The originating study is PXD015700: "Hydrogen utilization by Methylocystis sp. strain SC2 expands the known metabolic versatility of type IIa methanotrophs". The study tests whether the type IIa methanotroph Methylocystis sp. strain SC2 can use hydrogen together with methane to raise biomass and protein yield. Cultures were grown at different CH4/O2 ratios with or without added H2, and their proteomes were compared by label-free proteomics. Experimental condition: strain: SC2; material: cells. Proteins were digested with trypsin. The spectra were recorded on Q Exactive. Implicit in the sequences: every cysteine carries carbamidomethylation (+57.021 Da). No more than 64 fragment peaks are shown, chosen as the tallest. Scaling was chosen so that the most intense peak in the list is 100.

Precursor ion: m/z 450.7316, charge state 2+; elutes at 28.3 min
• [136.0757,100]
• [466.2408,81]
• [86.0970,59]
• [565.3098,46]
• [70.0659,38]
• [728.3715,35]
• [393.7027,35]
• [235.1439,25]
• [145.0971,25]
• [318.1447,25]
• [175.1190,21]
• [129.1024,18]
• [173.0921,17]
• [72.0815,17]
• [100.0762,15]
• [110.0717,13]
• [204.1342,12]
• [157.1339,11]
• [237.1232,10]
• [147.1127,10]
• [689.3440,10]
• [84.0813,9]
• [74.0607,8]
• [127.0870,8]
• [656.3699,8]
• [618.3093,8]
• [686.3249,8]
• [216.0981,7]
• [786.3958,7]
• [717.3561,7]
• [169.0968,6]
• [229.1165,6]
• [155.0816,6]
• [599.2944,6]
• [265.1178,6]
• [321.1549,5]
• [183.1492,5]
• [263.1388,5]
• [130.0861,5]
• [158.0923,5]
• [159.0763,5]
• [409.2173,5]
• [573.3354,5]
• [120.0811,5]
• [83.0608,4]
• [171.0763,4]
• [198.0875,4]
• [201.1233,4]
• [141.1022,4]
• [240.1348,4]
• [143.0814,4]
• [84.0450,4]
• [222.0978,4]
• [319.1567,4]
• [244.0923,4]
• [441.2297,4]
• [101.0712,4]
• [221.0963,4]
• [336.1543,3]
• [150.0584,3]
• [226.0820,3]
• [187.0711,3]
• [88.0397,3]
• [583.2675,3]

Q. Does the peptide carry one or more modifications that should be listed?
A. None to report.

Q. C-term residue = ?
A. R (arginine).

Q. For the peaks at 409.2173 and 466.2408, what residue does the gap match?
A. For a gap of 57.0235, the match is glycine (G), with residue mass 57.0215.

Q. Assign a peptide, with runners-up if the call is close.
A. ATYVGAYR
Conf.: secure, 99%
Competing matches: none

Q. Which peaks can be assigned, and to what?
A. immonium Y 136.0757; y(4) 466.2408; y(5) 565.3098; y(6) 728.3715; internal-YV-CO 235.1439; a(2) 145.0971; b(3)-H2O 318.1447; y(1) 175.1190; b(2) 173.0921; immonium V 72.0815; internal-TY-CO 237.1232; immonium T 74.0607; b(2)-H2O 155.0816; internal-TY 265.1178; y(2)-NH3 321.1549; internal-YV 263.1388; y(1)-NH3 158.0923; y(3) 409.2173; b(3) 336.1543